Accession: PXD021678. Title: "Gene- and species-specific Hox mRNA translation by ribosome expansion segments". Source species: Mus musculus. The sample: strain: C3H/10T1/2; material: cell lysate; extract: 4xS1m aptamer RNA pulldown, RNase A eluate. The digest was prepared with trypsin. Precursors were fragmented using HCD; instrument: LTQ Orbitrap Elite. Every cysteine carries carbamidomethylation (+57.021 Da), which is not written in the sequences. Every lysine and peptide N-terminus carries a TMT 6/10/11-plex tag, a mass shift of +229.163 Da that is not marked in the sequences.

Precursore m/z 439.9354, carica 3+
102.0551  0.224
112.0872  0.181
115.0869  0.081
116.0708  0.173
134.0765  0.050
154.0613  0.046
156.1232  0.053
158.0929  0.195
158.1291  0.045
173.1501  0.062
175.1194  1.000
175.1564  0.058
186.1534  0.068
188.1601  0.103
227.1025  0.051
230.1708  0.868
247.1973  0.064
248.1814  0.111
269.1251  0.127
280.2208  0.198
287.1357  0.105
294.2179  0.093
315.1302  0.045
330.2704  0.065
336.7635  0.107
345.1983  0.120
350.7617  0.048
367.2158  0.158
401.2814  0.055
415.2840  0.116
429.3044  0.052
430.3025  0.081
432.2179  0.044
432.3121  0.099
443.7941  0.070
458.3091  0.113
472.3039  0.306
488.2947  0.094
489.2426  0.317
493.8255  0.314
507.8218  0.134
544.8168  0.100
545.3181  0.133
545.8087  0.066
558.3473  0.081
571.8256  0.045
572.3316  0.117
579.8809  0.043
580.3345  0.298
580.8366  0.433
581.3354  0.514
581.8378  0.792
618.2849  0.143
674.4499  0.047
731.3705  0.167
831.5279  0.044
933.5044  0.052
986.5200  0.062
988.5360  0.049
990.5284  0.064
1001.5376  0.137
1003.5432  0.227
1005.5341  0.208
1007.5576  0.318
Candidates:
- KLEGGAER | 99%
Chemical formula: C51[13C]8H102N14[15N]2O17
Theoretical neutral mass: 1316.7818 Da
Share of listed intensity explained: 39%
Bond coverage: 7 of 7
Protein's organism: Mus musculus
Precursor neutral mass: 1316.784 Da
Explained peaks: 102.0551 immonium E, 112.0872 immonium R-NH3, 158.0929 y1-NH3, 175.1194 y1, 230.1708 intact tag, 287.1357 y2-NH3, 294.2179 b1(2+), 315.1302 internal EGGA, 350.7617 b2(2+), 415.2840 b3(2+), 432.2179 y4, 443.7941 b4(2+), 472.3039 b5(2+), 489.2426 y5, 507.8218 b6(2+), 618.2849 y6, 731.3705 y7